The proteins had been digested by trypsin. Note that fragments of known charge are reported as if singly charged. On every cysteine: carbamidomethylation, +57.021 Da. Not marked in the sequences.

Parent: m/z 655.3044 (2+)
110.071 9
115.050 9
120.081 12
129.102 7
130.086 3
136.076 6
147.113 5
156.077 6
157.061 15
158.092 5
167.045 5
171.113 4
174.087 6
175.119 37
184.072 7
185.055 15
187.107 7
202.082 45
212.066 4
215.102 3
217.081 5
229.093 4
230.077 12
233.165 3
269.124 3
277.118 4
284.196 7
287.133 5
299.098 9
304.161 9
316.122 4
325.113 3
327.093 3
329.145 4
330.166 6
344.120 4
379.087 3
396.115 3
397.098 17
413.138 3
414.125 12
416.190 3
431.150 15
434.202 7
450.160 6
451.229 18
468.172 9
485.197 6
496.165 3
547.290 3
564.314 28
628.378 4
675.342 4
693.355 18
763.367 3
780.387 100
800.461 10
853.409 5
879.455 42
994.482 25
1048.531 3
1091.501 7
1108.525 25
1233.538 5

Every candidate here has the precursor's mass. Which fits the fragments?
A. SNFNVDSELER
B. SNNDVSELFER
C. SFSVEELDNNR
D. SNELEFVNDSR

SNNDVSELFER, choice B. Ion types: b and y; matched: 4 for A, 12 for B, 1 for C and 3 for D.

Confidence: 0.99
Ions assigned:
immonium F	120.081
y(1)-NH3	158.092
a(2)	174.087
y(1)	175.119
b(2)-H2O	184.072
b(2)-NH3	185.055
internal VS	187.107
b(2)	202.082
internal DV	215.102
internal SE	217.081
internal NN	229.093
internal ND	230.077
internal FE	277.118
y(2)-NH3	287.133
b(3)-NH3	299.098
y(2)	304.161
b(3)	316.122
internal NDV	329.145
internal SEL	330.166
internal NND	344.120
b(4)-H2O	413.138
b(4)-NH3	414.125
b(4)	431.150
y(3)-NH3	434.202
y(3)	451.229
y(4)-NH3	547.290
y(4)	564.314
y(5)-H2O	675.342
y(5)	693.355
y(6)-NH3	763.367
y(6)	780.387
y(7)	879.455
y(8)	994.482
y(9)-NH3	1091.501
y(9)	1108.525